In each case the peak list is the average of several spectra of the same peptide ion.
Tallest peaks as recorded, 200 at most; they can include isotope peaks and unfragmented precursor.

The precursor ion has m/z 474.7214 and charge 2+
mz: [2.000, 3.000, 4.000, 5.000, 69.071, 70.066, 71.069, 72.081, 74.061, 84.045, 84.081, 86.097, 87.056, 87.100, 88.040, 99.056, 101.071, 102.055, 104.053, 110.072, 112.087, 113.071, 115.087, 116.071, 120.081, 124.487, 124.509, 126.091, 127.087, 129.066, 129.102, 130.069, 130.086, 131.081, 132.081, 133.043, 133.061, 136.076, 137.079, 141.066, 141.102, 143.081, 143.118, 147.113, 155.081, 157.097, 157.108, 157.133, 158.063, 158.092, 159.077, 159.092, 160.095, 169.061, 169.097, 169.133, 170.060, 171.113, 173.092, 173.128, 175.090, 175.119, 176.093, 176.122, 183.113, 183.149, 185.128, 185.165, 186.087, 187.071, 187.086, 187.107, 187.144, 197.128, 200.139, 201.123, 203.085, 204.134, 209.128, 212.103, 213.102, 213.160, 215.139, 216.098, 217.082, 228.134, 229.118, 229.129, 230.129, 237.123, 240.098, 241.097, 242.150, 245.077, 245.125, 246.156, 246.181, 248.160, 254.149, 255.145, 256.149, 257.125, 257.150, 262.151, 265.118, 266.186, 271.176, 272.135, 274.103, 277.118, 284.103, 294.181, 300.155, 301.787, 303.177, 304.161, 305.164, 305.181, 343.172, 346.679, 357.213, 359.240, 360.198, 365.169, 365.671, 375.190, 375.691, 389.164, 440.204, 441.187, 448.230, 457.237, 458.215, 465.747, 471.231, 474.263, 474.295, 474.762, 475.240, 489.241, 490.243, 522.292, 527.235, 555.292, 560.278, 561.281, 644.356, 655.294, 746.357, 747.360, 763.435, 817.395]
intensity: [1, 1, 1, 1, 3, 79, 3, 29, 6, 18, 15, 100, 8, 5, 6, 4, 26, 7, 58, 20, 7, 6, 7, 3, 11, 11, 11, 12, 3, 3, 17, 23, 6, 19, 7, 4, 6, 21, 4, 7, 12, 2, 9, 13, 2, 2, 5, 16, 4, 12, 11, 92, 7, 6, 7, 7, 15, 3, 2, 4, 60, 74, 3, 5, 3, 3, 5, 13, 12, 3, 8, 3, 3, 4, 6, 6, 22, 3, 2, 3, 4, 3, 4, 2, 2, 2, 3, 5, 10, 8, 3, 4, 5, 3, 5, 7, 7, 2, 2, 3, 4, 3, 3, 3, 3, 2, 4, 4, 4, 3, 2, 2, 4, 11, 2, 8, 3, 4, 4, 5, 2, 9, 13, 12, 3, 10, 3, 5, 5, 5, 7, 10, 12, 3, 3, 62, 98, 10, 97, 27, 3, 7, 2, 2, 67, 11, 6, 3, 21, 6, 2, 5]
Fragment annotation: 175.119 -> y1+ +R; 246.156 -> y2+ +A; 360.198 -> y3+ +N; 489.241 -> y4+ +E; 245.125 -> y4++; 560.278 -> y5+ +A; 746.357 -> y6+ +W; 817.395 -> y7+ +A; 203.085 -> b2+ +MA; 389.164 -> b3+ +W; 157.108 -> y1-H2O+; 158.092 -> y1-NH3+; 229.129 -> y2-NH3+; 343.172 -> y3-NH3+; 471.231 -> y4-H2O+; 365.169 -> y6-NH3++; 175.090 -> a2+; 84.045 -> imm. E-H2O; 87.056 -> imm. N; 102.055 -> imm. E; 104.053 -> imm. M; 112.087 -> imm. R-NH3; 159.092 -> imm. W; 160.095 -> imm. W M+1; 176.093 -> a2+ M+1; 176.122 -> y1+ M+1; 365.671 -> y6-NH3++ M+1; 490.243 -> y4+ M+1; 561.281 -> y5+ M+1; 747.360 -> y6+ M+1
Best match: MAWAENAR 99%
Mods: none
Theoretical neutral mass: 947.4283 Da
Cleavages seen: 7 of 7
Protein: Lipopolysaccharide glucosyltransferase WaaG (waaG, P25740)
Location: 342-349
Species: Escherichia coli
Order not shown by the fragments: none

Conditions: The sample is from Escherichia coli. The spectra were recorded with HCD fragmentation.